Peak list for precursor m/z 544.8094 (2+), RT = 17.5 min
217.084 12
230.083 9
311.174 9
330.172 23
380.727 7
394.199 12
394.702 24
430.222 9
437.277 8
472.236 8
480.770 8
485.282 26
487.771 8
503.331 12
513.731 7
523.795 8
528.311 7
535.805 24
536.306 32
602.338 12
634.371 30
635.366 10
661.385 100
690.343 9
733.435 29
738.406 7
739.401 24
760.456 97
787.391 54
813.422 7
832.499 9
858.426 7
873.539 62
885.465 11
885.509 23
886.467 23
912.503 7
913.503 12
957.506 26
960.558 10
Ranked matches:
1. QGAVVMSLKR	90%
Molecular formula: C46H85N15O13S; Precursor error: -11.9 ppm; Backbone bonds with an ion: 5 of 9; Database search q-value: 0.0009; Protein: ACT_7 domain containing protein (BB050_01407, A0A1G5BJH3); Measured neutral mass: 1087.604 Da; Order not fixed by the main ion series: G2-A3, S7-R10
Labelled peaks: 536.306 -> prec-NH3^2+, 634.371 -> y5, 733.435 -> y6, 535.805 -> prec-H2O^2+, 503.331 -> y4, 960.558 -> y9, 832.499 -> y7

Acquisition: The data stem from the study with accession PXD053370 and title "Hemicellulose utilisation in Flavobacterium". Origin (species): Flavobacterium sp. F52. The sample: strain: DSM2064 (UW101); material: whole cells; medium: minimal A medium with xyloglucan. Peptides were generated by digestion with trypsin. The mass spectrometer used for acquisition was Orbitrap Fusion.